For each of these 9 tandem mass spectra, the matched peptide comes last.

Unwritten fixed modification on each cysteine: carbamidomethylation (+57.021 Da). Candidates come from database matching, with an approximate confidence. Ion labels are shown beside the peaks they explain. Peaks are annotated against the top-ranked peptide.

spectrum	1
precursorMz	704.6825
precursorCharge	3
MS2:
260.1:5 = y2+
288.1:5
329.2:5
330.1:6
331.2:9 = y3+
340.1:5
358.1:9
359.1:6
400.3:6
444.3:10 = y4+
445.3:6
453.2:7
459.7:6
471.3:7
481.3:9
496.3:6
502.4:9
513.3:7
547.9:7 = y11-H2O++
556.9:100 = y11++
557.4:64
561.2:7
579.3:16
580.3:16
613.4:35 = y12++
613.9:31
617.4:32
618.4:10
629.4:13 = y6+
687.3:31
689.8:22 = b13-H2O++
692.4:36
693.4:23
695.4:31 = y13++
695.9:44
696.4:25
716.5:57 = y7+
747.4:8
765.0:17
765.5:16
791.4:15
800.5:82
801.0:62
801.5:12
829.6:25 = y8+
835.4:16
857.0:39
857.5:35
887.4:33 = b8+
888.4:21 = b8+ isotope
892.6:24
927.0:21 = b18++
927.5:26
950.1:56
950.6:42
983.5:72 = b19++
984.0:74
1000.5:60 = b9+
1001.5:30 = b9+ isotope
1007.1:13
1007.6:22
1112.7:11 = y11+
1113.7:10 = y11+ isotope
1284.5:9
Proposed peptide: SDFGMDAYLPEGLSNAIAIK
P(correct): 90%
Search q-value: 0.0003; From protein: Lipid/polyisoprenoid-binding YceI-like domain-containing protein (BAE27_12150, A0A1E7YTI2)

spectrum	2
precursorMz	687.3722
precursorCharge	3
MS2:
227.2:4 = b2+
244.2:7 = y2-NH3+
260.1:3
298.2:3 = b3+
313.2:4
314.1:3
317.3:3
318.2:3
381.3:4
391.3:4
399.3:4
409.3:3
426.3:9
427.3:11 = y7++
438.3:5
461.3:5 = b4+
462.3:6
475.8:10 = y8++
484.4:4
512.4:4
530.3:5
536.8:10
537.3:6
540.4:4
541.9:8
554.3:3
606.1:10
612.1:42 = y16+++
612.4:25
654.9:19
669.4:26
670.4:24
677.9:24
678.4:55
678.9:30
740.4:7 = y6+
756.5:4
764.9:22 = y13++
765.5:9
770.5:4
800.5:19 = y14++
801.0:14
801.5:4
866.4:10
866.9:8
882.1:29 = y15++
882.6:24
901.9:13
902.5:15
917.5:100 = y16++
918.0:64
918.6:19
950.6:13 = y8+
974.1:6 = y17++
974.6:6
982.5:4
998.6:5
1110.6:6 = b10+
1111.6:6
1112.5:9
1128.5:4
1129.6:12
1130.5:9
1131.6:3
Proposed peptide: LLAYAEAHQIPIERHGNK
P(correct): 99%
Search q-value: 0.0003; From protein: Argininosuccinate synthase (argG, A0A1E7YSB2)

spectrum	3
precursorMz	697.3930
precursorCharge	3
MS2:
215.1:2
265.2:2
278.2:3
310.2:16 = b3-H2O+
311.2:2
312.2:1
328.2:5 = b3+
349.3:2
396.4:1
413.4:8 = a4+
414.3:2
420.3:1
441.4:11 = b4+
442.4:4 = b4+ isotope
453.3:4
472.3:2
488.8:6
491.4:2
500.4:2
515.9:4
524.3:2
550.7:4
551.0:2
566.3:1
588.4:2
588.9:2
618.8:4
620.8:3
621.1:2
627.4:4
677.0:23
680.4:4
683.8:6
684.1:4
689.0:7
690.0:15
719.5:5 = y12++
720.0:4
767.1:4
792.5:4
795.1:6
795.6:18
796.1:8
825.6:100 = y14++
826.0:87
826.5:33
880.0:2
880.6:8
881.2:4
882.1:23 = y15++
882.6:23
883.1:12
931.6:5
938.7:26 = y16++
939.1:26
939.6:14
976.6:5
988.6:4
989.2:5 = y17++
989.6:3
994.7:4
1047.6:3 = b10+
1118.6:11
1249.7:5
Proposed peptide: ITIIPDPALLTPHYEIQR
P(correct): 90%
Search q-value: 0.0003; From protein: Ribonuclease E (rne, A0A1E7YPE7)

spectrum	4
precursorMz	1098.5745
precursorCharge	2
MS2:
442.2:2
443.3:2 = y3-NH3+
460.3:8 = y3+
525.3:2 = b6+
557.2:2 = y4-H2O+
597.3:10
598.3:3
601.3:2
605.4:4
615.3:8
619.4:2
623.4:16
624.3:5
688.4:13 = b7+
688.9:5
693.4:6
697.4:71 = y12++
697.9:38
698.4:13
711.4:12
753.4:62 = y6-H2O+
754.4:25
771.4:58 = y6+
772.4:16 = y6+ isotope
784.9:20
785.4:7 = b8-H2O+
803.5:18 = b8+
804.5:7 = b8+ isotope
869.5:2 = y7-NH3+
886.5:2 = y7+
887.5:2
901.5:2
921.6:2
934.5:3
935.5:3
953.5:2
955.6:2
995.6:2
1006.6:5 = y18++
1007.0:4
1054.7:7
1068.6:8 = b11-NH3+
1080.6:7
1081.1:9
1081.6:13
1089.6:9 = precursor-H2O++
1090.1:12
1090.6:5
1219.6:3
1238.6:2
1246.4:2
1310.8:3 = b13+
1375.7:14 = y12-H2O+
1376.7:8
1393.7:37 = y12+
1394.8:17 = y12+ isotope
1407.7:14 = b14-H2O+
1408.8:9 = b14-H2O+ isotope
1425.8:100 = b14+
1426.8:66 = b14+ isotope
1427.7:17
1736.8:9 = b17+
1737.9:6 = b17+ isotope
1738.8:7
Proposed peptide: LAGLGLYDGPQPKDPVDRER
P(correct): 90%
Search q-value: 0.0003

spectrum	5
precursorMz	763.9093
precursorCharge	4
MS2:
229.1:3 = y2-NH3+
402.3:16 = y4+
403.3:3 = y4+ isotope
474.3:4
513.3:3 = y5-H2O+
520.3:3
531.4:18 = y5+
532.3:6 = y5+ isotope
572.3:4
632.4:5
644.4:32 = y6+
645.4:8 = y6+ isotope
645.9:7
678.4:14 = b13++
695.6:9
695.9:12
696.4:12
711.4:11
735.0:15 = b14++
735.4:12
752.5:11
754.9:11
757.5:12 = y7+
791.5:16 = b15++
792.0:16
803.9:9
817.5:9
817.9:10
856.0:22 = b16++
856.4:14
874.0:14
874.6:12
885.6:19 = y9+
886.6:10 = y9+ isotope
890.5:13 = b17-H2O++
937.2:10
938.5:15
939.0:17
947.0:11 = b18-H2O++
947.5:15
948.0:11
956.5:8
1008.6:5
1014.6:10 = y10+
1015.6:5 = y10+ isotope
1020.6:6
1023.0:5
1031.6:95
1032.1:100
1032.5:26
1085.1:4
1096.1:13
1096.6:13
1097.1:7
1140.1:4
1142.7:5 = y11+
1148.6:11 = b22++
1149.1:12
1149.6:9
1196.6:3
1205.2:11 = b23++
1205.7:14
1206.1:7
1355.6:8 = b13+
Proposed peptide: AVVEQEQSAERGALLESIQEGAILEGVVK
P(correct): 90%
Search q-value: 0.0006; From protein: 30S ribosomal protein S1 (BAE27_06585, A0A1E7YN56)

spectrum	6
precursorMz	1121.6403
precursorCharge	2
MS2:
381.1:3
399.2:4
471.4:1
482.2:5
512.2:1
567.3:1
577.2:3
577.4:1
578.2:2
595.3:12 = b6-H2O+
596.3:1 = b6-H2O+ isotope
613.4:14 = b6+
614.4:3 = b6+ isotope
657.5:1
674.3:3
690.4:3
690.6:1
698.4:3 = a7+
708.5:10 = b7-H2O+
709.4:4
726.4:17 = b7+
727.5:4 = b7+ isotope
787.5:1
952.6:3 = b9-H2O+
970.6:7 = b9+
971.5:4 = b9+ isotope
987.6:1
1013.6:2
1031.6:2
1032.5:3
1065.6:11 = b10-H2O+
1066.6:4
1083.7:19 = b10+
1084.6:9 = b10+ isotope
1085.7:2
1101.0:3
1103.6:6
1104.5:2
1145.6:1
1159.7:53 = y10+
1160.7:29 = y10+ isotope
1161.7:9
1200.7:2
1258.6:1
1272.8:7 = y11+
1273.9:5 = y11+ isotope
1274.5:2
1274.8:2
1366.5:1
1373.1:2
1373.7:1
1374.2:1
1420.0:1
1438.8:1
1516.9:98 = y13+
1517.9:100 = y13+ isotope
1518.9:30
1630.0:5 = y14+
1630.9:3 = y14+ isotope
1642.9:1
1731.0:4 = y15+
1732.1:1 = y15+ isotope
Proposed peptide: IPATETLPFLPGQYIDILLK
P(correct): 90%
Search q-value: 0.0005; From protein: CDP-6-deoxy-delta-3,4-glucoseen reductase (BAE27_15785, A0A1E7YIF2)

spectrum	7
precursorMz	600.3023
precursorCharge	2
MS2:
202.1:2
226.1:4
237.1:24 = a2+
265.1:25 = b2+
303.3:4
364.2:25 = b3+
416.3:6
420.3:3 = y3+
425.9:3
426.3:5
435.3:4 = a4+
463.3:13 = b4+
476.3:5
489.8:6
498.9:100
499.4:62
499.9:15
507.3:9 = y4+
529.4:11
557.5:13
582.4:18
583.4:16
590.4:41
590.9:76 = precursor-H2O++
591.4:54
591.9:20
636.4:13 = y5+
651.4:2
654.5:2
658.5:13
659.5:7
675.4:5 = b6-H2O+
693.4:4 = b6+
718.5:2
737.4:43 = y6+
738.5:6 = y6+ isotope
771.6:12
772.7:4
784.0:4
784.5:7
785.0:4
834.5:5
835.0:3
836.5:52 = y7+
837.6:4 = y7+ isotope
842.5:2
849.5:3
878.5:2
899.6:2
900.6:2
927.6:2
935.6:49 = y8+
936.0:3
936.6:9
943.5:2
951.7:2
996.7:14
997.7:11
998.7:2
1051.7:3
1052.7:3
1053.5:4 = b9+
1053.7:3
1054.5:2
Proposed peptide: TYVVTESCIK
P(correct): 99%
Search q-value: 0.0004; From protein: Ferredoxin (BAE27_10635, A0A1E7YSN4)

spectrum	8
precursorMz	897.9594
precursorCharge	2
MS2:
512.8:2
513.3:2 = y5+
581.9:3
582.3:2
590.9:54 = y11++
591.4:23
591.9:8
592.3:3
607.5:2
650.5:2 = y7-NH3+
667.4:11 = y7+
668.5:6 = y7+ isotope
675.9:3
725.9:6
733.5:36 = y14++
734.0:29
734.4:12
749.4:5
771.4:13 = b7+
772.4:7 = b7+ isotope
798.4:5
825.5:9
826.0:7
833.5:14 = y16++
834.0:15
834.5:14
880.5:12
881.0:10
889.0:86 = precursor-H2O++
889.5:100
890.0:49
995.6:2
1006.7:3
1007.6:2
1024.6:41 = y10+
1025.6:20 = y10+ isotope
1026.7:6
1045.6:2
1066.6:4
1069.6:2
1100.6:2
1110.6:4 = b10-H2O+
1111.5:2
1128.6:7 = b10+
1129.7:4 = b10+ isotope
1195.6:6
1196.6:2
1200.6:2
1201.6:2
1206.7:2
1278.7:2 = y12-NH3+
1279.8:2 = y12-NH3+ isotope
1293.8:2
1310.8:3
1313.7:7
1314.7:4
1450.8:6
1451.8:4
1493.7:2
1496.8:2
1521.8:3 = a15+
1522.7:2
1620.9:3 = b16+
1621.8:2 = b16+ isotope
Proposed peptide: EAEGLDRPPYPGPLGAR
P(correct): 90%
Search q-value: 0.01

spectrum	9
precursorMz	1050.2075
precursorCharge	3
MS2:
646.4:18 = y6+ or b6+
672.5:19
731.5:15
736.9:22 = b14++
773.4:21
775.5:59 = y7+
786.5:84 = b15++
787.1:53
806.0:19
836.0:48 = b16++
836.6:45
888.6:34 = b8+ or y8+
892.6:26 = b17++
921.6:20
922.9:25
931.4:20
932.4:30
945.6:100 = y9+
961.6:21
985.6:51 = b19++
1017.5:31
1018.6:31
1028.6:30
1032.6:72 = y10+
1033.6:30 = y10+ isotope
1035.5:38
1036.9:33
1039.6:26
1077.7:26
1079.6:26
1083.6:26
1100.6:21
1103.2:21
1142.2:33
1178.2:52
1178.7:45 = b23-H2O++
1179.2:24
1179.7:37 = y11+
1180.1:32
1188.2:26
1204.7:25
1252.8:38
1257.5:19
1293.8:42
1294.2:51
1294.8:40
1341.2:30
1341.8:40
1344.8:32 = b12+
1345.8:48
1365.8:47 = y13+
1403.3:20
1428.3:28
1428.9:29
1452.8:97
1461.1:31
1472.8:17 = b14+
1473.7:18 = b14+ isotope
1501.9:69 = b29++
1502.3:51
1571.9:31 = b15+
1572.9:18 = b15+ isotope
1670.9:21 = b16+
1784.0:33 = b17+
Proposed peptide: YALALNLEQDNVGAVVLGEFSGLEEGDVVK
P(correct): 90%
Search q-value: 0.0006; From protein: ATP synthase subunit alpha (atpA, A0A1E7YX58)

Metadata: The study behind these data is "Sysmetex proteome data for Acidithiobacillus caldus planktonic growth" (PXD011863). The sample under study is from Acidithiobacillus caldus. The protease here was trypsin. The mass spectrometer was LTQ Orbitrap Elite. The fragment scans are low resolution (about ±0.5 m/z).